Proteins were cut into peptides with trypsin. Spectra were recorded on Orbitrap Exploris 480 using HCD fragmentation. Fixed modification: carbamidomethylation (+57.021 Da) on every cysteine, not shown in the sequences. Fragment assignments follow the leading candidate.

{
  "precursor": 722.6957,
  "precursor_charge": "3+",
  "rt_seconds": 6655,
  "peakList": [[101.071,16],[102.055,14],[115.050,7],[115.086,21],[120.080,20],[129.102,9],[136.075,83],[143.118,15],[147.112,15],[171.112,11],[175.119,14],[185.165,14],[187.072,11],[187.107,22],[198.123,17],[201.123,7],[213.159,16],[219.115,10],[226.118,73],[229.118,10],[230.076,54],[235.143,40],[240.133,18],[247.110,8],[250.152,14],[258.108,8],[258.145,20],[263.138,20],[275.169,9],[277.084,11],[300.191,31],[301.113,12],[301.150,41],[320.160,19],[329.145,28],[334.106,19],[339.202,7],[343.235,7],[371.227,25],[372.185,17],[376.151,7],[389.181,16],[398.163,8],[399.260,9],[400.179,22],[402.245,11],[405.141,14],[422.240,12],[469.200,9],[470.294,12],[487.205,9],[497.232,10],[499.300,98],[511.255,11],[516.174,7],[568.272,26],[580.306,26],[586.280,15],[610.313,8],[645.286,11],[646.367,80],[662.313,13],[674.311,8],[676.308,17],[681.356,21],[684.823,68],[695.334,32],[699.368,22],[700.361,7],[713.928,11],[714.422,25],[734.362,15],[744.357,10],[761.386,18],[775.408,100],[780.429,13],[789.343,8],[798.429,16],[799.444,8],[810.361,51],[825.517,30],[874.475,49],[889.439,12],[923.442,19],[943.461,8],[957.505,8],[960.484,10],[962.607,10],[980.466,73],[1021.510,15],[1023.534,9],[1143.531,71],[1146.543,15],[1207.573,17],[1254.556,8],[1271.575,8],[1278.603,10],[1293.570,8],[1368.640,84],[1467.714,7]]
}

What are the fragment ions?
147.112,y1
275.169,y2
422.240,y3
580.306,y5
695.334,y6
810.361,y7
923.442,y8
980.466,y9
1143.531,y10
1271.575,y11
1368.640,y12
684.823,y12++
1467.714,y13
734.362,y13++
115.050,b2
230.076,b3
329.145,b4
400.179,b5
586.280,b7
699.368,b8
798.429,b9
1023.534,b11
129.102,y1-H2O
258.145,y2-NH3
1254.556,y11-NH3
676.308,y12-NH3++
960.484,y18-NH3++
469.200,b6-H2O
568.272,b7-H2O
681.356,b8-H2O
780.429,b9-H2O
301.150,a4
372.185,a5
143.118,int VA-CO
171.112,int VA
185.165,int VI-CO
187.107,int SV
198.123,int PQ-CO
201.123,int LD-CO
213.159,int VI
226.118,int PQ
229.118,int LD
300.191,int SVI
371.227,int ASVI
389.181,int PQY
399.260,int SVIV
674.311,int PQYGLD
101.071,Imm-Q
120.080,Imm-F
136.075,Imm-Y

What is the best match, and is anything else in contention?
GGDVASVIVPQYGLDDGTFQK - almost certain

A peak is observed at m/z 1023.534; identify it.
The peak at m/z 1023.534 is b11: the first 11 residues (GGDVASVIVPQ), charge 1+.

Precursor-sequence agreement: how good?
Taking 722.6953 as the calculated m/z, the error equals +0.6 ppm.